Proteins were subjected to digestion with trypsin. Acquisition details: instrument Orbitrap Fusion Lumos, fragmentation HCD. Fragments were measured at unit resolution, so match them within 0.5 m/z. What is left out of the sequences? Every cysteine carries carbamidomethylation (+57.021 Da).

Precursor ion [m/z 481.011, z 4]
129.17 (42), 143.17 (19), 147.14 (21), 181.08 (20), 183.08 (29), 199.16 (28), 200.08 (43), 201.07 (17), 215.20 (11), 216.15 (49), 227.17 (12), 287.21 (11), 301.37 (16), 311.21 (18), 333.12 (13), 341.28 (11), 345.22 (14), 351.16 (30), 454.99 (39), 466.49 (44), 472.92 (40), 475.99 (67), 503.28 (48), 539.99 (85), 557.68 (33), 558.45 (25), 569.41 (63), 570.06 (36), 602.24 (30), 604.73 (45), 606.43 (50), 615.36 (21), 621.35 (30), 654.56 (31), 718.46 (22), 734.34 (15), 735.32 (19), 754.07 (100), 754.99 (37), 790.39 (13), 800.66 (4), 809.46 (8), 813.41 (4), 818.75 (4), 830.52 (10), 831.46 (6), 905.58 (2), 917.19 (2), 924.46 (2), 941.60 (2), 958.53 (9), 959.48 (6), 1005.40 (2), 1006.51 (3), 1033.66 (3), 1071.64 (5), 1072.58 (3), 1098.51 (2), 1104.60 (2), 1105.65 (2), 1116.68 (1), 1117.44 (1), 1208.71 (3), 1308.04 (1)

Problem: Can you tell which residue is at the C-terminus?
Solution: Arginine, written R.

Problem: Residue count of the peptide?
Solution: 17 amino acid residues.

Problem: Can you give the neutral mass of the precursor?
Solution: Applying (m/z − 1.00728) × 4 yields 1920.015 Da.

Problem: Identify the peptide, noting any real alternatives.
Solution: SQAQAQVHLQEVKELGR [99%]

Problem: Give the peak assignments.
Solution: {"754.07": "y(13)²⁺", "569.41": "y(15)³⁺", "216.15": "b(2)", "503.28": "y(13)³⁺", "604.73": "y(10)²⁺", "654.56": "y(11)²⁺", "602.24": "y(5)", "351.16": "y(6)²⁺", "199.16": "b(2)-NH3", "718.46": "y(12)²⁺", "345.22": "y(3)", "215.20": "y(2)-NH3", "287.21": "b(3)", "830.52": "y(7)", "958.53": "y(8)", "959.48": "y(8) isotope", "831.46": "y(7) isotope", "1071.64": "y(9)", "813.41": "y(7)-NH3", "1208.71": "y(10)", "1072.58": "y(9) isotope"}

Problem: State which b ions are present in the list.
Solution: b2 and b3.

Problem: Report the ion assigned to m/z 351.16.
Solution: The ion y(6)²⁺ accounts for m/z 351.16: the last 6 residues (VKELGR), charge 2+.